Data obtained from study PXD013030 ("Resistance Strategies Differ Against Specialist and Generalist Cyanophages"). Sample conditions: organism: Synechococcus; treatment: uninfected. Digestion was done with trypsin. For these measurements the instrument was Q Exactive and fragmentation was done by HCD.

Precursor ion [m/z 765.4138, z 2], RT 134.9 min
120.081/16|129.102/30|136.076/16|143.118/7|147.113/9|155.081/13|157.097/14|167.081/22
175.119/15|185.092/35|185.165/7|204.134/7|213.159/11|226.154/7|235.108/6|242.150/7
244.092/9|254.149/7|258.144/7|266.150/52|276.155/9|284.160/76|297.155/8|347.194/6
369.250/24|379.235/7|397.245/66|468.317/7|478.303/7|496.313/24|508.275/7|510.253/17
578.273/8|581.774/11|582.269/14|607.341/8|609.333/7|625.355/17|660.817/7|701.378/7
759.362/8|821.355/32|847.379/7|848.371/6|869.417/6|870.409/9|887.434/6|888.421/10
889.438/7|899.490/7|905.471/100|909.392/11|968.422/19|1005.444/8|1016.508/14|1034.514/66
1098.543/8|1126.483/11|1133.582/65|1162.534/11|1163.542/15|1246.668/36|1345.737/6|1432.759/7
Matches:
1. PSVLVEPAQVYAEK [very high]
Formula: C70H112N16O22; Error: -0.4 ppm; Matched intensity: 70%; Bonds covered: 10 of 13; Precursor neutral mass: 1528.813 Da
Annotation:
y8 905.47
b3 284.16
b4 397.25
y9 1034.51
y10 1133.58
b3-H2O 266.15
y11 1246.67
b2 185.09
y1-H2O 129.10
b5 496.31
a4 369.25
b2-H2O 167.08
y4 510.25
b6 625.36
Y immonium 136.08
y9-H2O 1016.51
a2 157.10
int(VL) 213.16
y1 147.11
y2 276.16
b6-H2O 607.34
int(PAQ) 297.16
a5 468.32
y2-H2O 258.14
b4-H2O 379.24
b5-H2O 478.30
int(VL-CO) 185.17
y13 1432.76
y3 347.19
int(YA) 235.11
y12 1345.74